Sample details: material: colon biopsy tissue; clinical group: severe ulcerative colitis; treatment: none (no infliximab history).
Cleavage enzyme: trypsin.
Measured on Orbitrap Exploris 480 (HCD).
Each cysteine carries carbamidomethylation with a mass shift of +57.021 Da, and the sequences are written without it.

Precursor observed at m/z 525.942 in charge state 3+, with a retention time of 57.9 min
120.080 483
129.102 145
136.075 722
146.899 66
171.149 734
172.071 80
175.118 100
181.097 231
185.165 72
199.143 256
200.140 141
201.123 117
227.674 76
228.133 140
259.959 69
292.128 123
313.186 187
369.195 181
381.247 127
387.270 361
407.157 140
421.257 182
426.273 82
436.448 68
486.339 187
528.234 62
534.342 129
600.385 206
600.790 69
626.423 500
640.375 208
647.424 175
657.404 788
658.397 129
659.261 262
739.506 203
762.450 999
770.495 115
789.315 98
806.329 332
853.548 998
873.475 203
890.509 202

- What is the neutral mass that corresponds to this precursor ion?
  Multiplying (m/z − 1.00728) by 3 gives a neutral mass of 1574.804 Da.

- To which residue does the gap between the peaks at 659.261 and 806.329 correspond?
  A difference of 147.068 is observed; it matches phenylalanine (F), residue mass 147.068.

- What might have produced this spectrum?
  DKGQDDFLGNVVLR, probability 0.99

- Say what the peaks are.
  657.40 y_6, 120.08 Imm-F, 387.27 y_3, 806.33 b_7, 659.26 b_6, 640.38 y_6-NH3, 600.39 y_5, 313.19 NVV internal, 486.34 y_4, 175.12 y_1, 426.27 NVVL internal

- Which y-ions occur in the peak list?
  y1, y3, y4, y5 and y6.